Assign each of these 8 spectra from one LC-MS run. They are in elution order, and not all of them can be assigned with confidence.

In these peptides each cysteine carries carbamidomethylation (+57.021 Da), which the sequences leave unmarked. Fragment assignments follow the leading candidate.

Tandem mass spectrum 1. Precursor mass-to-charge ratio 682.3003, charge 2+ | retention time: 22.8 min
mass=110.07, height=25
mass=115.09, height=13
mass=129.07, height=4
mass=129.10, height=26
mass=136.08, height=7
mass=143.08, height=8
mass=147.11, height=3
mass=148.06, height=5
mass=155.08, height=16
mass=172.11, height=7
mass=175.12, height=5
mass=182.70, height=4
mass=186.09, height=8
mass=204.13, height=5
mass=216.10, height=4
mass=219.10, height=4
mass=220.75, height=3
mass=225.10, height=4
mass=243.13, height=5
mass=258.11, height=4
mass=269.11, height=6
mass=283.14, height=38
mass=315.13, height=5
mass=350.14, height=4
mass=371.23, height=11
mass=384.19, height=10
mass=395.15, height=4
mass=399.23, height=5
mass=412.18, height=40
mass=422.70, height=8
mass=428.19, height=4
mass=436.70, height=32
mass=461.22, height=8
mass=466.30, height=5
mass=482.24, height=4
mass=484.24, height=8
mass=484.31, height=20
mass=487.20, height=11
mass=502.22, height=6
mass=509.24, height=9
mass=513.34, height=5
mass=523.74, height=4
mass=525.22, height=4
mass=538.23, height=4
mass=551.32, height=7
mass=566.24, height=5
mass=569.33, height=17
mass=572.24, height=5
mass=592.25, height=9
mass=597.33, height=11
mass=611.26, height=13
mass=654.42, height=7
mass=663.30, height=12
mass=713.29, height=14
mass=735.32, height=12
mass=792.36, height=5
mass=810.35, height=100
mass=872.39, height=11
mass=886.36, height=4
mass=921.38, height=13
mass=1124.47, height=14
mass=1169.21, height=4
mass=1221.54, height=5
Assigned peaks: 810.35 is y7 | 412.18 is internal-PGQE | 283.14 is internal-PGQ | 110.07 is H immonium | 1124.47 is y10 | 713.29 is y6 | 115.09 is a2 | 921.38 is y8-18 | 611.26 is y11^2 | 663.30 is internal-PPEHMA | 487.20 is y4 | 509.24 is internal-PGQEP | 592.25 is internal-PPEHM | 461.22 is internal-PPEH | 143.08 is b2 | 148.06 is y1 | 566.24 is internal-PEHMA | 315.13 is internal-GQE | 525.22 is y9-18^2 | 219.10 is y2 | 350.14 is y3
Possible sequences:
1) AAPGQEPPEHMAE (prob. 0.99)

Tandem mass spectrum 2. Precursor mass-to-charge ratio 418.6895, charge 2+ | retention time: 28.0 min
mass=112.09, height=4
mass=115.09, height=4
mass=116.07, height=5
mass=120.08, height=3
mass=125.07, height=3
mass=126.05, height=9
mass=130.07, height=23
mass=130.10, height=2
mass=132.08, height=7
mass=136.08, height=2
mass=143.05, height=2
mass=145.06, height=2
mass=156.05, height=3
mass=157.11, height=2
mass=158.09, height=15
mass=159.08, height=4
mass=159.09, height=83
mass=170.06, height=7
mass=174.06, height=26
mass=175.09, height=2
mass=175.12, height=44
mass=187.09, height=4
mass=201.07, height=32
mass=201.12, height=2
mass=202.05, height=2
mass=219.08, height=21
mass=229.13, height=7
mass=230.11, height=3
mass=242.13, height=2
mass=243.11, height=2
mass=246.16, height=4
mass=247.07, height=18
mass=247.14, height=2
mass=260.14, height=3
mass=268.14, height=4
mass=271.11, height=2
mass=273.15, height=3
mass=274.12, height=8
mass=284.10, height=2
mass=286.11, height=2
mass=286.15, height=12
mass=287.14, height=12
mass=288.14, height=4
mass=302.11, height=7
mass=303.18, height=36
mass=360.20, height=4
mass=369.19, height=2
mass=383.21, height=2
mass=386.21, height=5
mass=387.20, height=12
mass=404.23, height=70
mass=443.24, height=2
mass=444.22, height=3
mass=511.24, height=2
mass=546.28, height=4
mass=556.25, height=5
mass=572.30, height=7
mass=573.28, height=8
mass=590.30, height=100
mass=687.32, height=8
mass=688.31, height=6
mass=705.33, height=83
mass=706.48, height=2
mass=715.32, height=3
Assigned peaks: 590.30 is y5 | 159.09 is W immonium | 705.33 is y6 | 404.23 is y4 | 175.12 is y1 | 303.18 is y3 | 219.08 is a2 | 247.07 is b2 | 158.09 is y1-17 | 287.14 is y5-17^2 | 286.15 is y3-17 | 387.20 is y4-17 | 573.28 is y5-17 | 687.32 is y6-18 | 274.12 is internal-DW-28 | 302.11 is internal-DW | 229.13 is y2-17 | 572.30 is y5-18 | 688.31 is y6-17 | 386.21 is y4-18 | 159.08 is internal-TG | 246.16 is y2 | 112.09 is R-17 immonium | 288.14 is internal-WT | 260.14 is internal-WT-28 | 230.11 is internal-TGA | 157.11 is y1-18
Possible sequences:
1) MDWTGAR (prob. 0.99)

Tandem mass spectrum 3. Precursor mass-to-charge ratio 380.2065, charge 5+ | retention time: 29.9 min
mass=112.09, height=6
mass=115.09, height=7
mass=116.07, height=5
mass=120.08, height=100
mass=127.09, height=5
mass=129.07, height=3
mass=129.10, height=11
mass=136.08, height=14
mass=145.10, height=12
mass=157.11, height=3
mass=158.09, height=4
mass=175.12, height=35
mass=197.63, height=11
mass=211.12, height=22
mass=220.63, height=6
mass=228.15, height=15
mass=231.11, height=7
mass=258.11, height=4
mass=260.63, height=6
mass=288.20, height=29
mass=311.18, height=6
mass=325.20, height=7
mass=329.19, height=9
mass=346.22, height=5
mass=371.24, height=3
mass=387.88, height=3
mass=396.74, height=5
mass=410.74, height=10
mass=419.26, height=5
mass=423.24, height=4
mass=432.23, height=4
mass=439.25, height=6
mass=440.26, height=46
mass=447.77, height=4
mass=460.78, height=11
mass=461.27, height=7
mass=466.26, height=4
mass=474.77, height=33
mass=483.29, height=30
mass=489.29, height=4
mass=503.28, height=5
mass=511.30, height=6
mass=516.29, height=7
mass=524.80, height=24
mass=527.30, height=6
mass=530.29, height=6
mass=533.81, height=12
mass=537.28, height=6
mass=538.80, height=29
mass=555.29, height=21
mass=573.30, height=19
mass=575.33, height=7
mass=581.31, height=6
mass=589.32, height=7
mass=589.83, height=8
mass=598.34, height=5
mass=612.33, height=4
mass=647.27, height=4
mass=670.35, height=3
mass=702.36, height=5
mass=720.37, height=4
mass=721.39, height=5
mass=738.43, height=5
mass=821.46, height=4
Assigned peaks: 120.08 is F immonium | 175.12 is y1 | 288.20 is y2 | 555.29 is y5-18 | 573.30 is y5 | 145.10 is a2 | 329.19 is b3 | 589.83 is b10^2 isotope | 516.29 is b9-18^2 | 589.32 is b10^2 | 461.27 is b8^2 | 325.20 is internal-ARP | 527.30 is internal-LREQ | 311.18 is b3-18 | 112.09 is R-17 immonium | 537.28 is b14^3 | 702.36 is y6-18 | 396.74 is b7^2 | 721.39 is internal-PPLREQ | 158.09 is y1-17 | 720.37 is y6 | 371.24 is y3-18 | 157.11 is y1-18
Possible sequences:
1) TARPPLREQQFN(-17.03)STIR (prob. 0.40)
2) something unlisted (prob. 0.60)

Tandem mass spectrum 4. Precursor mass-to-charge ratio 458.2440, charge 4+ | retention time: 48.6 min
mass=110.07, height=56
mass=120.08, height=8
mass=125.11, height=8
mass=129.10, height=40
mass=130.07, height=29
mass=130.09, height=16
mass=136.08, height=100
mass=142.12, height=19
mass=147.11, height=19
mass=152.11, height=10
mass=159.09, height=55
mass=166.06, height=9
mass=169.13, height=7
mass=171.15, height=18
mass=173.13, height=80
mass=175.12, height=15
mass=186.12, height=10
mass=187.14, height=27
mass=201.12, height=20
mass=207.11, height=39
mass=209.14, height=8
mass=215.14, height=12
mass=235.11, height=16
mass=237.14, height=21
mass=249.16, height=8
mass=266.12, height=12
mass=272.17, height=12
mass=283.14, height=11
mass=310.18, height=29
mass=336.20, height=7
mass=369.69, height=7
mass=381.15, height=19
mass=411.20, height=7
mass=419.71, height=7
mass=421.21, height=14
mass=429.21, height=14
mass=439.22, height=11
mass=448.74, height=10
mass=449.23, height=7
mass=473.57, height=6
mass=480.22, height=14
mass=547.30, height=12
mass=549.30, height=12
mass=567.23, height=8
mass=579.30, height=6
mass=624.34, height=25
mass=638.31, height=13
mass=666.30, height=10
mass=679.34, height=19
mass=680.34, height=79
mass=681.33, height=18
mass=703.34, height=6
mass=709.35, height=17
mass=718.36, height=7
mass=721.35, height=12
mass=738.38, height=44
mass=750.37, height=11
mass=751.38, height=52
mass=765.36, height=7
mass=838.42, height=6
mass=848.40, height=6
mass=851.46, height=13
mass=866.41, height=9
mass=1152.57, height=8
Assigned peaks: 136.08 is Y immonium | 110.07 is H immonium | 159.09 is W immonium | 738.38 is y6 | 129.10 is y1-18 | 310.18 is y2 | 187.14 is a2 | 624.34 is y5 | 147.11 is y1 | 381.15 is internal-HQD | 709.35 is y11^2 | 130.09 is y1-17 | 429.21 is internal-NGKE | 480.22 is internal-VHQD | 421.21 is y3-18 | 851.46 is y7 | 549.30 is y4-18 | 215.14 is b2 | 721.35 is y6-17 | 750.37 is y12-17^2 | 439.22 is y3 | 1152.57 is y9 | 336.20 is internal-VVH | 369.69 is y6^2
Possible sequences:
1) LTVVHQDWLNGKEYK (prob. 0.99)

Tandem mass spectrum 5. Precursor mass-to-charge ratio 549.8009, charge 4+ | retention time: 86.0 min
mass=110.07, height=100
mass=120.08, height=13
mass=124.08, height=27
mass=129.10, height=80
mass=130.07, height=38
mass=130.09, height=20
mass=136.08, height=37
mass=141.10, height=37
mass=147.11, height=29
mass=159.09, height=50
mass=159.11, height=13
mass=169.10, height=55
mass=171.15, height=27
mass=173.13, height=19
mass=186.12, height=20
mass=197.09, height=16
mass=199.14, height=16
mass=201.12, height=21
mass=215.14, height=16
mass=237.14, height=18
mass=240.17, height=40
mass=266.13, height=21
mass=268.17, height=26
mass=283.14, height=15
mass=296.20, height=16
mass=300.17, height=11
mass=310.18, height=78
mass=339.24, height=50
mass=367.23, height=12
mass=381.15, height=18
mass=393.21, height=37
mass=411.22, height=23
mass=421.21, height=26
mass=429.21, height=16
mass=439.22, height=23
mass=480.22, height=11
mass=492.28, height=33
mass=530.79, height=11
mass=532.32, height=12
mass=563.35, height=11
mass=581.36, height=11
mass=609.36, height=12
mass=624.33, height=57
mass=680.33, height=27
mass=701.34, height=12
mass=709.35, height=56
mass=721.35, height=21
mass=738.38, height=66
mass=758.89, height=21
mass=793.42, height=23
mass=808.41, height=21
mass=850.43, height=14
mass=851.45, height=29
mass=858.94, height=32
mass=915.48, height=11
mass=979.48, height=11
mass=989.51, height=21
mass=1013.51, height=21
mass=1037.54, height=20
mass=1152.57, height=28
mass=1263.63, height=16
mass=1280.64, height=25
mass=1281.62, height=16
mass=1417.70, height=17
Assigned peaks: 110.07 is H immonium | 129.10 is y1-18 | 310.18 is y2 | 738.38 is y6 | 624.33 is y5 | 709.35 is y11^2 | 169.10 is internal-VS(-18.01) | 159.09 is W immonium | 339.24 is a4 | 240.17 is a3 | 141.10 is internal-VS(-18.01)-28 | 136.08 is Y immonium | 858.94 is y14^2 | 851.45 is y7 | 147.11 is y1 | 1152.57 is y9 | 171.15 is a2 | 268.17 is b3 | 421.21 is y3-18 | 1280.64 is y10 | 439.22 is y3 | 758.89 is y12^2 | 721.35 is y6-17 | 201.12 is internal-TV | 266.13 is internal-HQ | 808.41 is y13^2 | 130.09 is y1-17 | 1037.54 is y8 | 186.12 is internal-GK | 173.13 is internal-TV-28 | 237.14 is internal-VH | 381.15 is internal-HQD | 1417.70 is y11 | 199.14 is b2 | 215.14 is internal-LT | 429.21 is internal-NGKE | 850.43 is y14-17^2 | 367.23 is b4 | 300.17 is internal-WL | 581.36 is b6 | 915.48 is y15^2 | 480.22 is internal-VHQD | 563.35 is b6-18
Possible sequences:
1) VVS(-18.01)VLTVVHQDWLNGKEYK (prob. 0.85)
2) something unlisted (prob. 0.15)

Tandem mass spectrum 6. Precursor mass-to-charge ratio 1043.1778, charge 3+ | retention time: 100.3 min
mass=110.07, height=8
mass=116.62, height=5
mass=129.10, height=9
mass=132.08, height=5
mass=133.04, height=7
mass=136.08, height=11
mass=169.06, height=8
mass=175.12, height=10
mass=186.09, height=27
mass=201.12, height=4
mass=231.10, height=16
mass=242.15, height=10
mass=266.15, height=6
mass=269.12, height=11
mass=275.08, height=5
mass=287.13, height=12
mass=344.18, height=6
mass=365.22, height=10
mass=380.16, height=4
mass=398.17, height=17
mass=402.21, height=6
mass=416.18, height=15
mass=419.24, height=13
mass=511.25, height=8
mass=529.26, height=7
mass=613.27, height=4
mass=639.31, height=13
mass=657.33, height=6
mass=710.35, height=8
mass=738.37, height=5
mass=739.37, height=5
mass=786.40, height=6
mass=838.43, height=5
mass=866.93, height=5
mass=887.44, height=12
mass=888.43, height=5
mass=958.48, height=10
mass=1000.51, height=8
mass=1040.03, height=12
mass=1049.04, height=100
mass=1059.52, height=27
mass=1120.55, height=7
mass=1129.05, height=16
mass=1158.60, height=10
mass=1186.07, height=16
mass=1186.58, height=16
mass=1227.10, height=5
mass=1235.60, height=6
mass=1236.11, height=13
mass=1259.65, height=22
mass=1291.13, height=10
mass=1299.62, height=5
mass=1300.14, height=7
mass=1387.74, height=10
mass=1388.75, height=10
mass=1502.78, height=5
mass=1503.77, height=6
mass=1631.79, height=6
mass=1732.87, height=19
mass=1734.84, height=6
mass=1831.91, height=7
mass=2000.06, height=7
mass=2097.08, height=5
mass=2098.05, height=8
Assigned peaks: 1049.04 is y19^2 | 1059.52 is y9 | 186.09 is b2 | 1259.65 is y11 | 1732.87 is y15 | 398.17 is b4-18 | 231.10 is internal-TE | 1186.07 is y21^2 | 1129.05 is y20^2 | 416.18 is b4 | 1236.11 is b23-17^2 | 419.24 is y3 | 639.31 is b6-18 | 887.44 is y7 | 1040.03 is y19-18^2 | 287.13 is b3 | 136.08 is Y immonium | 269.12 is b3-18 | 1388.75 is y12 isotope | 1387.74 is y12 | 242.15 is internal-IQ | 1158.60 is y10 | 958.48 is y8 | 1291.13 is y23-17^2 | 365.22 is internal-PPAV | 175.12 is y1 | 511.25 is b5-18 | 169.06 is b2-17 | 1000.51 is y18^2 | 529.26 is b5 | 1831.91 is y16 | 1120.55 is b21^2 | 133.04 is C(cam) immonium | 1235.60 is y22^2 | 402.21 is y3-17 | 266.15 is internal-PPA | 786.40 is y6 | 657.33 is b6 | 1631.79 is y14 | 344.18 is internal-TEI | 1299.62 is y23^2 | 1502.78 is y13 | 739.37 is b7-17 | 1227.10 is y22-17^2 | 738.37 is b7-18 | 866.93 is y15^2 | 2097.08 is y19 | 275.08 is internal-NC | 201.12 is internal-VT
Possible sequences:
1) GQTEIQVNCPPAVTEN(+0.98)KTVTATFGYPFR as its M+1 isotope (prob. 0.90)

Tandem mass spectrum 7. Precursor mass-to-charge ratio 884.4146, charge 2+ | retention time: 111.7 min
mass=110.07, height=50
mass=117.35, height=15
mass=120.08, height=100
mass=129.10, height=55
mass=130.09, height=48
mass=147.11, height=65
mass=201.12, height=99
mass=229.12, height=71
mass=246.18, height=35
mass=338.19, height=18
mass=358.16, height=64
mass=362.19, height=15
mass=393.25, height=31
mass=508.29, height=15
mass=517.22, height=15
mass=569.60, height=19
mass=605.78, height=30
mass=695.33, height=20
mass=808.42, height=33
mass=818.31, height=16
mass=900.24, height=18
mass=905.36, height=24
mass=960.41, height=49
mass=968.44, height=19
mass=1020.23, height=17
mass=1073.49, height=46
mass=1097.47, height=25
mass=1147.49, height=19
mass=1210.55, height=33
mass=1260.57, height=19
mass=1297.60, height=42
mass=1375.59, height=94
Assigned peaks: 120.08 is F immonium | 201.12 is a2 | 1375.59 is b11 | 229.12 is b2 | 147.11 is y1 | 358.16 is b3 | 129.10 is y1-18 | 110.07 is H immonium | 960.41 is y7 | 130.09 is y1-17 | 1073.49 is y8 | 1297.60 is y10 | 246.18 is y2 | 808.42 is b7 | 1210.55 is y9 | 393.25 is y3 | 605.78 is y9^2 | 1097.47 is b9 | 695.33 is b6 | 968.44 is b8 | 1260.57 is b10 | 508.29 is y4
Possible sequences:
1) DLELSHLCEYDFVK (prob. 0.99)

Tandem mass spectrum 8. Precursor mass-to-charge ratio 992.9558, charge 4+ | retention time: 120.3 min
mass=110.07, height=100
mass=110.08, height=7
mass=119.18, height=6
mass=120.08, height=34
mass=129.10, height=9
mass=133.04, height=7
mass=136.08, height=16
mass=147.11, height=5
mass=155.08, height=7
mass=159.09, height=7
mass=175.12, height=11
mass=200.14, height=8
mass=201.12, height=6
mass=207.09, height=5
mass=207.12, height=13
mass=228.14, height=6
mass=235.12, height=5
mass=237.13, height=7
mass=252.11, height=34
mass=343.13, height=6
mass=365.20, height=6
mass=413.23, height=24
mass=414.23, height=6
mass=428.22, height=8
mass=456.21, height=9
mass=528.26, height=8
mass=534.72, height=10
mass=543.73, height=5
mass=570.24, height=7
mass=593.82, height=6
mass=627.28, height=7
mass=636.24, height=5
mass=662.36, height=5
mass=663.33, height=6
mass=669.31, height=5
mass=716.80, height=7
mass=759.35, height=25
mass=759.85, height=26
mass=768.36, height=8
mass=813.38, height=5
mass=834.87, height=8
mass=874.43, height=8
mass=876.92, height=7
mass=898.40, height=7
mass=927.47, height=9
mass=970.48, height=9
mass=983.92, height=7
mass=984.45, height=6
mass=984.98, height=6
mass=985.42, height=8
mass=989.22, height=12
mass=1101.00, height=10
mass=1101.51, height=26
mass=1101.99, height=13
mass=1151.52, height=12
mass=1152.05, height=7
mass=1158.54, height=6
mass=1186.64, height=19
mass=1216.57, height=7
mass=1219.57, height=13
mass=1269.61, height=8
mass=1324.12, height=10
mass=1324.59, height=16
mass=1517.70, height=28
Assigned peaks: 110.07 is H immonium | 120.08 is F immonium | 252.11 is b2 | 1517.70 is y13 | 759.85 is y13^2 isotope | 1101.51 is y9 | 759.35 is y13^2 | 413.23 is y3 | 207.12 is internal-PH-28 | 1219.57 is y21^2 | 175.12 is y1 | 534.72 is b9-18^2 | 1101.00 is b19-17^2 | 970.48 is y8 | 834.87 is b14^2 | 985.42 is b8 | 528.26 is y4 | 155.08 is internal-PG | 1216.57 is y10 | 716.80 is b12^2 | 237.13 is internal-VH | 570.24 is b10-18^2 | 627.28 is b5 | 983.92 is b17-17^2 | 201.12 is internal-SL | 365.20 is b3 | 984.45 is y17-18^2 | 543.73 is b9^2 | 235.12 is internal-PH | 813.38 is y21^3
Possible sequences:
1) HNLFDDENTAQFVHVSESFPHPGFN(+0.98)MSLLEN(+0.98)HTR (prob. 0.85)
2) something unlisted (prob. 0.15)

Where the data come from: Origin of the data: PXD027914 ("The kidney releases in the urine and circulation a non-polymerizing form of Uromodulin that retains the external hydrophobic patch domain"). Taxonomy: Homo sapiens. Conditions of this sample: material: urine; method: Orbitrap Exploris 480, FAIMS 3 compensation voltages, 180 min gradient. Protein digestion was performed with trypsin. Fragmentation = HCD.